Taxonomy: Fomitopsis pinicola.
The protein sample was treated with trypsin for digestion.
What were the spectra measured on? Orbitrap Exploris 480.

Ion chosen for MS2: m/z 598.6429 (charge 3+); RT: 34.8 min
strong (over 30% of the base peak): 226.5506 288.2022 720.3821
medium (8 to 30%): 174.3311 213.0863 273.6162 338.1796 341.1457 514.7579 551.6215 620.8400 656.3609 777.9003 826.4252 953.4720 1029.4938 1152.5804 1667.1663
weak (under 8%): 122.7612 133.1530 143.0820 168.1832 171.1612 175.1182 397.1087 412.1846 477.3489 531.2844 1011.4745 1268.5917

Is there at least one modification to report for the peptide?
The answer is no.

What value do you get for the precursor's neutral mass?
Multiplying (m/z − 1.00728) by 3 gives a neutral mass of 1792.907 Da.

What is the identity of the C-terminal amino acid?
R (arginine).

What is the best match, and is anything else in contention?
AAPDQALVPERDQDIR
Conf.: very strong, 99%
Other candidates: none

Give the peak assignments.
[(143.0820, "b2"), (175.1182, "y1"), (213.0863, "int. PD"), (288.2022, "y2"), (341.1457, "int. PDQ"), (412.1846, "int. APDQ"), (514.7579, "y8++"), (531.2844, "y4"), (620.8400, "y10++"), (656.3609, "y11++"), (720.3821, "y12++"), (777.9003, "y13++"), (826.4252, "y14++"), (1011.4745, "y8-NH3")]

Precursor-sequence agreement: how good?
A theoretical m/z of 598.6429 puts the error at +0.1 ppm.

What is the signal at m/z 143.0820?
Ion: b2. m/z: 143.0820. Corresponds to the first 2 residues (AA), charge 1+.

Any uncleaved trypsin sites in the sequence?
1, after R11.

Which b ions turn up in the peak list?
b2.